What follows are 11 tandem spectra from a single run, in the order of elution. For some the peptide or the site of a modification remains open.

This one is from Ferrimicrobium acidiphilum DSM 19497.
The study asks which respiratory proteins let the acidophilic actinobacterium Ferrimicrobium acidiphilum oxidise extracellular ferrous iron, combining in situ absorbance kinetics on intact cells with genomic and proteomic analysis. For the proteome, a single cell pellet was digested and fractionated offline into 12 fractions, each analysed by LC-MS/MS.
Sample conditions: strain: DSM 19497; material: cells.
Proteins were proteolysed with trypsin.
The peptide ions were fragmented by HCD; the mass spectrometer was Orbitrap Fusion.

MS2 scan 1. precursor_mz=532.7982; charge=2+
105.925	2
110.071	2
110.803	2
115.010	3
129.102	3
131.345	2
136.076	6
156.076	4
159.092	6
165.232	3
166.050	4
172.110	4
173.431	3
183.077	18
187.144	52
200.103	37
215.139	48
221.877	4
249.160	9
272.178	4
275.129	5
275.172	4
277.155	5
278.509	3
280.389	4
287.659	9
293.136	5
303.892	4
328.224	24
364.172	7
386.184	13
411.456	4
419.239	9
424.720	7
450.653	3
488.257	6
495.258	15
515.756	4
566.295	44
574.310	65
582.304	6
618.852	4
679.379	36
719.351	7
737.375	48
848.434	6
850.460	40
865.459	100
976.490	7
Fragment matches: [(156.076, "y1 +H"), (293.136, "y2 +H"), (364.172, "y3 +A"), (574.310, "y5 +PI"), (287.659, "y5++"), (737.375, "y6 +Y"), (850.460, "y7 +I"), (215.139, "b2 +TL"), (328.224, "b3 +I"), (187.144, "a2"), (249.160, "IY-CO internal"), (277.155, "IY internal"), (419.239, "PIAH internal"), (110.071, "immonium H"), (136.076, "immonium Y")]
ID: TLIYPIAHH (99%)

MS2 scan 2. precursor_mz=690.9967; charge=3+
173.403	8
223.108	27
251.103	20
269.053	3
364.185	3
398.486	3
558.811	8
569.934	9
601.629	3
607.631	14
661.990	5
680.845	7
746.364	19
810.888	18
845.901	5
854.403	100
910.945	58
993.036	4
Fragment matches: [(558.811, "y9++"), (680.845, "y11++ +EN[+0.9840]"), (746.364, "y12++ +M"), (810.888, "y13++ +E"), (854.403, "y14++ +S"), (569.934, "y14+++"), (910.945, "y15++ +I"), (607.631, "y15+++"), (661.990, "y16+++ +Y"), (251.103, "b2 +SY"), (364.185, "b3 +I"), (223.108, "a2")]
ID: SYISEMEN[+0.9840]GKETEQLRR (85%); else another sequence or form (15%)

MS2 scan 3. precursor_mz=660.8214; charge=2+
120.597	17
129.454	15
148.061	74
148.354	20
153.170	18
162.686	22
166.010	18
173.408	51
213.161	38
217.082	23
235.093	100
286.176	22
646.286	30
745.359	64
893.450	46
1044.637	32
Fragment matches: [(148.061, "y1 +E"), (235.093, "y2 +S"), (213.161, "b2 +IV"), (646.286, "b6"), (745.359, "b7 +V"), (217.082, "y2-H2O")]
ID: IVADC[+57.0215]SVLVESE (90%)

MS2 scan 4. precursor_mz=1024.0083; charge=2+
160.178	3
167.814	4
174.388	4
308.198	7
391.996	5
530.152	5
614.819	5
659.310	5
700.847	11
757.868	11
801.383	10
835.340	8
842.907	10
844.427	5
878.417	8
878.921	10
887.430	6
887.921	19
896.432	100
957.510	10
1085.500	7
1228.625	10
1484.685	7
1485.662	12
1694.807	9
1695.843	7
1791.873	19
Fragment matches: [(835.340, "y9"), (1085.500, "y11 +HL"), (1484.685, "y16"), (1694.807, "y18 +PI"), (1791.873, "y19 +P"), (896.432, "y19++"), (887.430, "y19-H2O++"), (887.921, "y19-NH3++"), (308.198, "PPI internal")]
ID: GVVPPIGAEAAHLGVDGDNSTA (60%); else another sequence or form (40%)

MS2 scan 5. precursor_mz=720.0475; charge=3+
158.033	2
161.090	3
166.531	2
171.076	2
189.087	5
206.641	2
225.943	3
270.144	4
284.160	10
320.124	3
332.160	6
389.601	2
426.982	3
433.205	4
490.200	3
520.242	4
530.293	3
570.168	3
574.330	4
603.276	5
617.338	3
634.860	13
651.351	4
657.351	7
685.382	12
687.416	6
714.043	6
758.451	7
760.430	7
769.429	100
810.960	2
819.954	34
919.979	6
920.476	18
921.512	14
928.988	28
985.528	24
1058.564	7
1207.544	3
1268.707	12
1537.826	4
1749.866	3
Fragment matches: [(574.330, "y6"), (687.416, "y7 +L"), (758.451, "y8 +A"), (921.512, "y9 +Y"), (1058.564, "y10 +H"), (1268.707, "y12 +PL"), (634.860, "y12++"), (685.382, "y13++ +T"), (769.429, "y15++ +PA"), (819.954, "y16++ +T"), (928.988, "y17++ +W[+31.9898]"), (985.528, "y18++ +I"), (657.351, "y18+++"), (189.087, "b2 +ST"), (520.242, "b4 +IW[+31.9898]"), (760.430, "y15-H2O++"), (919.979, "y17-H2O++"), (920.476, "y17-NH3++"), (171.076, "b2-H2O"), (284.160, "b3-H2O"), (603.276, "b5-H2O"), (161.090, "a2"), (714.043, "prec-H2O+++"), (270.144, "TPA internal"), (320.124, "W[+31.9898]T internal"), (332.160, "IW[+31.9898] internal"), (433.205, "TIW[+31.9898] internal"), (617.338, "PATPLH internal")]
ID: STIW[+31.9898]TPATPLHYALATGGLR (90%)

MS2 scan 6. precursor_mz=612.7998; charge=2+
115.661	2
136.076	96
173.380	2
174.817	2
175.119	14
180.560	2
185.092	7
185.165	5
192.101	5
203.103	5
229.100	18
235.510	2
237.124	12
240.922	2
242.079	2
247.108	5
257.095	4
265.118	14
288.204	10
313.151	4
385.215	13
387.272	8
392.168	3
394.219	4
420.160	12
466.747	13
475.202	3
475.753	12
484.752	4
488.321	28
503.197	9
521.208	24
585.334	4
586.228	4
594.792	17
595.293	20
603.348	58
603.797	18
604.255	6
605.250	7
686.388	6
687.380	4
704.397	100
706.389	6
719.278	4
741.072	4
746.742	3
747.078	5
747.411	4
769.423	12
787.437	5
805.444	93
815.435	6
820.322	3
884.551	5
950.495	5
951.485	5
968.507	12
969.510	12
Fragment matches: [(175.119, "y1 +R"), (288.204, "y2 +L"), (387.272, "y3 +V"), (488.321, "y4 +T"), (603.348, "y5 +D"), (704.397, "y6 +T"), (805.444, "y7 +T"), (968.507, "y8 +Y"), (257.095, "b2 +C[+39.9949]I"), (420.160, "b3 +Y"), (521.208, "b4 +T"), (585.334, "y5-H2O"), (686.388, "y6-H2O"), (787.437, "y7-H2O"), (394.219, "y7-H2O++"), (950.495, "y8-H2O"), (951.485, "y8-NH3"), (475.753, "y8-H2O++"), (503.197, "b4-H2O"), (719.278, "b6-H2O"), (820.322, "b7-H2O"), (229.100, "a2"), (392.168, "a3"), (603.797, "prec-H2O++"), (185.092, "TT-H2O internal"), (203.103, "TT internal"), (237.124, "YT-CO internal"), (247.108, "YT-H2O internal"), (265.118, "YT internal"), (136.076, "immonium Y"), (969.510, "y8 13C")]
ID: C[+39.9949]IYTTDTVLR (75%); else another sequence or form (25%)

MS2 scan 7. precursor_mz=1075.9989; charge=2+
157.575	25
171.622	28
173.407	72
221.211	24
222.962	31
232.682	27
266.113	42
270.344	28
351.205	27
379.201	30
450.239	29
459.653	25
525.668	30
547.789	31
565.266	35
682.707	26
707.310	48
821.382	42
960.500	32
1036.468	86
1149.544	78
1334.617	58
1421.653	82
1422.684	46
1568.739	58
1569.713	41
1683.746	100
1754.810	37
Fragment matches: [(707.310, "y6"), (1036.468, "y9 +SEI"), (1149.544, "y10 +I"), (1334.617, "y12 +GQ"), (1421.653, "y13 +S"), (1568.739, "y14 +F"), (1683.746, "y15 +D"), (1754.810, "y16 +A"), (266.113, "b3-H2O"), (379.201, "b4-H2O"), (450.239, "b5-H2O"), (565.266, "b6-H2O")]
ID: EGPLADFSGQISEINADQ[+0.9840]MK (55%); else EGPLADFSGQISEIN[+0.9840]ADQMK (30%); else another sequence or form (15%)
These differ only in where the modification sits.

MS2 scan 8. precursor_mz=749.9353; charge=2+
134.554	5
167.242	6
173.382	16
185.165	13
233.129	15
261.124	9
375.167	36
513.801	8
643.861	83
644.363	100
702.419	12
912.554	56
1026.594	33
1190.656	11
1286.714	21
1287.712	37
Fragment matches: [(702.419, "y8"), (912.554, "y10 +PI"), (1026.594, "y11 +N"), (513.801, "y11++"), (1286.714, "y13 +PY"), (643.861, "y13++"), (185.165, "a2"), (233.129, "PY-CO internal"), (261.124, "PY internal"), (375.167, "PYN internal"), (644.363, "y13++ 13C")]
ID: VIPYNPIAGGLLSGK (90%)

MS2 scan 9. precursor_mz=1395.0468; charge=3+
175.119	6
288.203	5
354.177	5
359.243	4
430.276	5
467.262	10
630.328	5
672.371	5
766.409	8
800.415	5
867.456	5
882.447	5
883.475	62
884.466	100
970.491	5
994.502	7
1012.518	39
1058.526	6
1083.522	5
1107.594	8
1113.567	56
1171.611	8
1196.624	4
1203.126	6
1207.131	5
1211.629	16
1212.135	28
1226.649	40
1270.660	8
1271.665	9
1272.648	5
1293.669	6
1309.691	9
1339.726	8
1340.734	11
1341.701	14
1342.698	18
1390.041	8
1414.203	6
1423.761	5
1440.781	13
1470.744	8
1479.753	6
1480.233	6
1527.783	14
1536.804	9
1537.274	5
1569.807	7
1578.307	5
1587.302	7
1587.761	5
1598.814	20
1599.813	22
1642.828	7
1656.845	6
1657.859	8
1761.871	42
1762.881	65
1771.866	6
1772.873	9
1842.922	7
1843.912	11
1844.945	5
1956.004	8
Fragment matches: [(175.119, "y1 +R"), (288.203, "y2 +I"), (359.243, "y3 +A"), (430.276, "y4 +A"), (883.475, "y8"), (1012.518, "y9 +Q[+0.9840]"), (1113.567, "y10 +T"), (1226.649, "y11 +L"), (1339.726, "y12 +L"), (1440.781, "y13 +T"), (1569.807, "y14 +E"), (1656.845, "y15 +S"), (1771.866, "y16 +D"), (1842.922, "y17 +A"), (1956.004, "y18 +L"), (1211.629, "y24++"), (672.371, "b6"), (994.502, "b9 +AHN"), (1107.594, "b10 +L"), (1270.660, "b11 +Y"), (1341.701, "b12 +A"), (1527.783, "b13 +W"), (1598.814, "b14 +A"), (1761.871, "b15 +Y"), (1423.761, "y13-NH3"), (1203.126, "y24-NH3++"), (1414.203, "b27-NH3++"), (1470.744, "b28-NH3++"), (354.177, "PGAAG internal"), (467.262, "PGAAGI internal"), (1212.135, "y24++ 13C"), (1271.665, "b11 13C"), (1340.734, "y12 13C"), (1342.698, "b12 13C"), (1599.813, "b14 13C"), (1657.859, "y15 13C"), (1762.881, "b15 13C"), (1772.873, "y16 13C"), (1843.912, "y17 13C")]
ID: FNLTPVAHNLYAWAYPGAAGILADSETLLTQ[+0.9840]PNNQAAIR (45%); else FNLTPVAHNLYAWAYPGAAGILADSETLLTQPNNQ[+0.9840]AAIR (20%); else FNLTPVAHNLYAWAYPGAAGILADSETLLTQPN[+0.9840]NQAAIR (15%); else FNLTPVAHNLYAWAYPGAAGILADSETLLTQPNN[+0.9840]QAAIR (15%)
These differ only in where the modification sits.

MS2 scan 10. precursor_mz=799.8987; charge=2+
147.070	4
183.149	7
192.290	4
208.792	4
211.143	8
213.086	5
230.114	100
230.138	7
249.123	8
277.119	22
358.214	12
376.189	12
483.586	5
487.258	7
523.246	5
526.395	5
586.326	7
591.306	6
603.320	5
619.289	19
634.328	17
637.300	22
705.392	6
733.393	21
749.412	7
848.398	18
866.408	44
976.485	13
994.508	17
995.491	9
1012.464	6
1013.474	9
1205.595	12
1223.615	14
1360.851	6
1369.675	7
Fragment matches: [(230.114, "y2 +PN"), (866.408, "y8"), (1013.474, "y9 +F"), (1223.615, "y11 +PL"), (277.119, "b2 +EF"), (376.189, "b3 +V"), (586.326, "b5 +PL"), (733.393, "b6 +F"), (1369.675, "b12"), (213.086, "y2-NH3"), (848.398, "y8-H2O"), (1205.595, "y11-H2O"), (249.123, "a2"), (183.149, "PL-CO internal"), (211.143, "PL internal"), (358.214, "PLF internal"), (637.300, "PFFSGT internal")]
ID: EFVPLFPFFSGTPN (85%); else another sequence or form (15%)

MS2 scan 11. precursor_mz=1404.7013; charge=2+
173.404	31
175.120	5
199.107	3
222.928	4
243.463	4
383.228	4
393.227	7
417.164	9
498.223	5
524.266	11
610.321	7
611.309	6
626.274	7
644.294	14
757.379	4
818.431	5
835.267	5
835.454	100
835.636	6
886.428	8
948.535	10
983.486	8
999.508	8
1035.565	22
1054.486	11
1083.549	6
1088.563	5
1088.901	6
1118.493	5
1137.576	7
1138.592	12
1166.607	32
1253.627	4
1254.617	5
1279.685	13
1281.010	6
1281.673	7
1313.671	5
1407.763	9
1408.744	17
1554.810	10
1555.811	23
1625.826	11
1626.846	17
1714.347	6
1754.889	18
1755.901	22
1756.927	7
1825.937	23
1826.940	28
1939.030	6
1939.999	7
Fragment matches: [(175.120, "y1 +R"), (393.227, "y3 +AF"), (524.266, "y4 +M"), (835.454, "y7 +PTL"), (948.535, "y8 +I"), (1035.565, "y9 +S"), (1166.607, "y10 +M"), (1279.685, "y11 +I"), (1408.744, "y12 +Q[+0.9840]"), (1555.811, "y13 +F"), (1626.846, "y14 +A"), (1754.889, "y15 +Q"), (1825.937, "y16 +A"), (1939.030, "y17 +L"), (644.294, "b6"), (983.486, "b9 +PEL"), (818.431, "y7-NH3"), (1138.592, "y20-NH3++"), (498.223, "b5-H2O"), (626.274, "b6-H2O"), (199.107, "PT internal"), (417.164, "DTEA internal"), (610.321, "PELAQA internal"), (1755.901, "y15 13C"), (1826.940, "y16 13C")]
ID: VDTEAQPELAQAFQ[+0.9840]IMSIPTLMAFR (98%)